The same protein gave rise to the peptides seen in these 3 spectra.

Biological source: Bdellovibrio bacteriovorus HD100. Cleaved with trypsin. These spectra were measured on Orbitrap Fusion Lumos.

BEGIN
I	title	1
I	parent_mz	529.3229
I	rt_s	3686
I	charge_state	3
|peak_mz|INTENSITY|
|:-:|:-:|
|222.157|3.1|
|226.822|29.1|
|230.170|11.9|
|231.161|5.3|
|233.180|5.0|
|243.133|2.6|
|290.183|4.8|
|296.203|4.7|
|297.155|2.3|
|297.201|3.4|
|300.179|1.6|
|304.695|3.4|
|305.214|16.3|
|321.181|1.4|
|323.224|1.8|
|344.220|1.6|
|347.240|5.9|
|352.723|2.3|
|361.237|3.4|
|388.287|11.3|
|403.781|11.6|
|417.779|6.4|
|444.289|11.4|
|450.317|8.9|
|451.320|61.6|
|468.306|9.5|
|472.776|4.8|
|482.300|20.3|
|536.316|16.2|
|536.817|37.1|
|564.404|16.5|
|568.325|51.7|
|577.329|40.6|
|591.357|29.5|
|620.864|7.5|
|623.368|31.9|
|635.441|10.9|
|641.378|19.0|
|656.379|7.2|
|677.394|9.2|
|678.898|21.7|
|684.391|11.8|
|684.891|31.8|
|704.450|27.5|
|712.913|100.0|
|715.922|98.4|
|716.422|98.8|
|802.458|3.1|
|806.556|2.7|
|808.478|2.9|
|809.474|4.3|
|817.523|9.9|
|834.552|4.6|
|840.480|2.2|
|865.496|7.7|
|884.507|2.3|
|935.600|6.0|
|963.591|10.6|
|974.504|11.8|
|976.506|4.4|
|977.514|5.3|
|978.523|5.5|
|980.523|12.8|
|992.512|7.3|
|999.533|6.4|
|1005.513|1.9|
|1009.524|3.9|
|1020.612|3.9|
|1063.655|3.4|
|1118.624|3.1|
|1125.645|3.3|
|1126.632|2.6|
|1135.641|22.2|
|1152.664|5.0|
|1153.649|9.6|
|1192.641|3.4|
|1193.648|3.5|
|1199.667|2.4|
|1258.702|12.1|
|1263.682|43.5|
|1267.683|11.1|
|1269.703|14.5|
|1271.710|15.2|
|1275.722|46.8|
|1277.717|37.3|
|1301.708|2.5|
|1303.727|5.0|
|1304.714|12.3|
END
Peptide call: (tmtpro)-RFLLEGDK(tmtpro) [very strong, 99%]
Peak labels: 451.320: y1 | 568.325: b7 2+ | 623.368: y3 | 591.357: b2-NH3 | 1135.641: b7 | 482.300: b5 2+ | 305.214: intact tag | 963.591: b5 | 817.523: b4-NH3 | 865.496: y5 | 417.779: b4 2+ | 935.600: a5 | 231.161: b1 2+ | 834.552: b4 | 1020.612: b6 | 361.237: b3 2+ | 304.695: b2 2+ | 1125.645: y7 | 1118.624: b7-NH3 | 806.556: a4 | 352.723: b3-NH3 2+

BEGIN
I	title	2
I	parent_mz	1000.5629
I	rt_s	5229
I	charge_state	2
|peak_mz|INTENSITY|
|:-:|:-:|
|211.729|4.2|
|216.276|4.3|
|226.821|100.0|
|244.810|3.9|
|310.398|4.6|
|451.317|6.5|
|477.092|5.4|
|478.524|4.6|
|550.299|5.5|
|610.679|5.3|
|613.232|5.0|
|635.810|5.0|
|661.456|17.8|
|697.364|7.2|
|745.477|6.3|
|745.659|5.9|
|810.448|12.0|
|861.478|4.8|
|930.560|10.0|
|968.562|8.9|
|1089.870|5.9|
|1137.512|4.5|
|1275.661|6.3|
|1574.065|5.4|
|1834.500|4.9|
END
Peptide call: (tmtpro)-NMFLM(ox)LGPDPLK(tmtpro) [very strong, 99%]
Peak labels: 661.456: y3 | 810.448: b4 | 930.560: y6 | 968.562: parent-CH4SO 2+ | 697.364: b3 | 451.317: y1 | 550.299: b2

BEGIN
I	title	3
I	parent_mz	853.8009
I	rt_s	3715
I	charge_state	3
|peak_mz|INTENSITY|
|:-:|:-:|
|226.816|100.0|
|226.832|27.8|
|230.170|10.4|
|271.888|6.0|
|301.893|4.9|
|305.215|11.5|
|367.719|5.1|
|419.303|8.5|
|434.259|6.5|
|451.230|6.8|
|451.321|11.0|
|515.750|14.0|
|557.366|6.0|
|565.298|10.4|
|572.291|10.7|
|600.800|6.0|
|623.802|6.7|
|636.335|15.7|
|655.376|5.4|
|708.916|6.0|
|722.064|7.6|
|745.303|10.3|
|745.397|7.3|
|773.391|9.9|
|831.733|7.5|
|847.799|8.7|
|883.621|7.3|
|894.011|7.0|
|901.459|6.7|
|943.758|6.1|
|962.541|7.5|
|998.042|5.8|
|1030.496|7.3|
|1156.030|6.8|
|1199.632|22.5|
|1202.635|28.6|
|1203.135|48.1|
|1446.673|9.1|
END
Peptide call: (tmtpro)-EMAHQELGMDVMK(tmtpro)K(tmtpro) [very strong, 99%]
Peak labels: 636.335: b3 | 515.750: b6 2+ | 305.215: intact tag | 451.321: y1 | 572.291: b7 2+ | 565.298: b2 | 773.391: b4 | 1446.673: b10 | 847.799: parent-H2O 3+ | 962.541: y11 2+ | 883.621: y2 | 745.397: a4 | 1030.496: b6 | 894.011: y10 2+ | 451.230: b5 2+ | 901.459: b5 | 434.259: b1 | 708.916: y7 2+ | 557.366: y4 2+ | 600.800: b8 2+ | 998.042: y12 2+

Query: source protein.
Translation initiation factor IF-3 (infC, Q6MMK9).

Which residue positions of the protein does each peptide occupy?
RFLLEGDK (84-91), EMAHQELGMDVMKK (102-115), NMFLMLGPDPLK (136-147).

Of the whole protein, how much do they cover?
19% of the protein: 34 of 178 residues.